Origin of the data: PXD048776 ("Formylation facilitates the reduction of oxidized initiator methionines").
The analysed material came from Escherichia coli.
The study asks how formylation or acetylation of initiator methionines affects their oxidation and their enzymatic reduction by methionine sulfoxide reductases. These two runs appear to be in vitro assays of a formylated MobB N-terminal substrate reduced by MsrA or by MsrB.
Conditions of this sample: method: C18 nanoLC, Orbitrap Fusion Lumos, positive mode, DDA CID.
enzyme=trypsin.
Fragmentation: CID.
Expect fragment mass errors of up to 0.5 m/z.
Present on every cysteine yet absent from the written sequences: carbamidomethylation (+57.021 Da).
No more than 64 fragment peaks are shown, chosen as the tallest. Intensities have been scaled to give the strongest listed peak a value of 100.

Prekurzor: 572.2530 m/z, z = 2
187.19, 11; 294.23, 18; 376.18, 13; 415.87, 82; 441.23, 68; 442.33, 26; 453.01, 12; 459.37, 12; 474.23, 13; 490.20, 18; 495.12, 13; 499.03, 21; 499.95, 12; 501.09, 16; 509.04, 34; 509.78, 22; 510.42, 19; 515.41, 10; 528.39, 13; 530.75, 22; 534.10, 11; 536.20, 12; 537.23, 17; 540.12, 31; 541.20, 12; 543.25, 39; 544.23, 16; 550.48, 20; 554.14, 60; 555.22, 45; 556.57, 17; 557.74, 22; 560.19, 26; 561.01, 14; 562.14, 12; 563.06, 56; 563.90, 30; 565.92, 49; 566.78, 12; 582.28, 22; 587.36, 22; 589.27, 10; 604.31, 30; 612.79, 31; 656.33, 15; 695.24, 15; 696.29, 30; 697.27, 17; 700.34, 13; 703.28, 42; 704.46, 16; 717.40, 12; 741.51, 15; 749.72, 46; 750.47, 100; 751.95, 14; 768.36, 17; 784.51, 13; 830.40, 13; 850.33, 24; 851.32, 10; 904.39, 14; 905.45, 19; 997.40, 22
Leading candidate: [-17.0265]-QSDPEYFFK
Reliability: 98%
Molecular formula: C55H70N10O17
Matched intensity: 29%
Backbone bonds with an ion: 5 of 8
Protein match: Tyrosine--tRNA ligase (tyrS, P0AGK0)
Location: 391-399
Organism: Escherichia coli
Residues the ladder does not order: Q1-D3, P4-E5
Peak assignments:
  294.23 y2+
  441.23 y3+
  604.31 y4+
  830.40 y6+
  415.87 y6++
  540.12 b5+
  703.28 b6+
  850.33 b7+
  997.40 b8+
  563.06 precursor-H2O++
  442.33 y3+ isotope
  541.20 b5+ isotope
  704.46 b6+ isotope
  851.32 b7+ isotope